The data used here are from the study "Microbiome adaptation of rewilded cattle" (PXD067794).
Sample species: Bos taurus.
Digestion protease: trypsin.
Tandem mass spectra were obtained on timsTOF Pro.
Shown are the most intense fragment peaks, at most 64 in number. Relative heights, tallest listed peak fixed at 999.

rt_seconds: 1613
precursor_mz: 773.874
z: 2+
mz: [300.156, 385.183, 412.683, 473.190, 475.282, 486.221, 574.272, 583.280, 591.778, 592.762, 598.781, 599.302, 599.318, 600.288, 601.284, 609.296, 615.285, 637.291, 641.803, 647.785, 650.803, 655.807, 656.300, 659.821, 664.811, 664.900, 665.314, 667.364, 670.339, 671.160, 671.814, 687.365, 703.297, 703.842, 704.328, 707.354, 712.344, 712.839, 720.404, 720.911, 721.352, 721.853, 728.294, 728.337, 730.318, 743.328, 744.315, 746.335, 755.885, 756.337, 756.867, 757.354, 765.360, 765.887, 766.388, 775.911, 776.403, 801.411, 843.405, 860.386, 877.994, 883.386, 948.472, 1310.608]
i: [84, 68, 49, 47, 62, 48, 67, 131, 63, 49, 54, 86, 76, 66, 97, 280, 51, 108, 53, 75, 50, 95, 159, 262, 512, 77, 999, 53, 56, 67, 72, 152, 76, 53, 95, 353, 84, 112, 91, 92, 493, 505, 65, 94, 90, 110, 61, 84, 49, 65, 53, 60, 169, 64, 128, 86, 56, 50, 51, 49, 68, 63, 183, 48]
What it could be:
* EVEQLM(+15.99)NPDKQLS, secure
Modifications: oxidation on M6
Calculated monoisotopic mass: 1545.7345 Da
Cleavages seen: 8 of 12
Source protein: Fatty-acid amide hydrolase 1 (FAAH, A6H6Y7)
Organism: Bos taurus
Neutral mass: 1545.733 Da
Peaks accounted for:
664.811 b11++
721.853 b12++ isotope
721.352 b12++
659.821 y11++
765.360 parent-NH3++
656.300 b11-NH3++
687.365 y6
712.839 b12-NH3++
655.807 b11-H2O++
728.337 b6-H2O
599.302 b5
712.344 b12-H2O++
746.335 b6
591.778 b10-H2O++
475.282 y4
670.339 y6-NH3
650.803 y11-H2O++
801.411 y7
860.386 b7
486.221 b4
1310.608 b11-H2O